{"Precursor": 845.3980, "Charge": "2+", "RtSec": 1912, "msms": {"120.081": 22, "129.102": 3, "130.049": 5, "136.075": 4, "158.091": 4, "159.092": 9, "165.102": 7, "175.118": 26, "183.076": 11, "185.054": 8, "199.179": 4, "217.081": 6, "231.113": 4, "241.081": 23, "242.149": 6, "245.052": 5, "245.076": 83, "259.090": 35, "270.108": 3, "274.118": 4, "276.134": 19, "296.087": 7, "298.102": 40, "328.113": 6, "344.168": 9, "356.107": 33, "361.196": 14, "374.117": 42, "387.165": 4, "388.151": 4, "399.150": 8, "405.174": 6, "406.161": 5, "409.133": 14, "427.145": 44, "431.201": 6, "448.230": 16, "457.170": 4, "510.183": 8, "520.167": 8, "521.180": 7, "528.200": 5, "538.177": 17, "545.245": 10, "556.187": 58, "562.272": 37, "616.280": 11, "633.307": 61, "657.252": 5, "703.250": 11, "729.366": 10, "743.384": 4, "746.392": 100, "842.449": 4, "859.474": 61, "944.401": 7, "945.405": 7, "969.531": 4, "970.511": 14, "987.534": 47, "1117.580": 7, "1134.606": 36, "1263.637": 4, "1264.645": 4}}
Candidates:
#1 [-17.0265]-QADEEFQILANSWR (prob. 99%)
Formula: C75H108N20O25 | Monoisotopic mass: 1688.7794 Da | Mass error: +1.2 ppm | Share of listed intensity explained: 91% | Backbone bonds with an ion: 12 of 13 | Precursor neutral mass: 1688.781 Da | Order not fixed by the main ion series: Q1-A2
What each peak is: 120.081 = imm. F | 158.091 = y1-NH3 | 159.092 = imm. W | 175.118 = y1 | 183.076 = b2 | 217.081 = DE-CO internal | 241.081 = EE-H2O internal | 242.149 = QI internal | 245.076 = DE internal | 259.090 = EE internal | 270.108 = a3 | 274.118 = SW internal | 276.134 = FQ internal | 298.102 = b3 | 344.168 = y2-NH3 | 356.107 = DEE-H2O internal | 361.196 = y2 | 374.117 = DEE internal | 387.165 = EFQ-H2O internal | 388.151 = EEF-H2O internal | 399.150 = a4 | 405.174 = EFQ internal | 406.161 = EEF internal | 409.133 = b4-H2O | 427.145 = b4 | 431.201 = y3-NH3 | 448.230 = y3 | 538.177 = b5-H2O | 545.245 = y4-NH3 | 556.187 = b5 | 562.272 = y4 | 616.280 = y5-NH3 | 633.307 = y5 | 703.250 = b6 | 729.366 = y6-NH3 | 746.392 = y6 | 842.449 = y7-NH3 | 859.474 = y7 | 944.401 = b8 | 945.405 = b8 isotope | 969.531 = y8-H2O | 970.511 = y8-NH3 | 987.534 = y8 | 1117.580 = y9-NH3 | 1134.606 = y9 | 1263.637 = y10 | 1264.645 = y10 isotope

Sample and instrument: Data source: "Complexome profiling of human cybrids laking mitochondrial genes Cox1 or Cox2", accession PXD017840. The specimen is from Homo sapiens. The sample: run type: fraction series; strain: 143B osteosarcoma-derived cybrid; genotype: lacking mitochondrial MT-CO1 (Cox1); extract: blue-native gel slice, in-gel tryptic digest; fraction: 32. Digestion: trypsin. Which instrument and fragmentation? Q Exactive and HCD.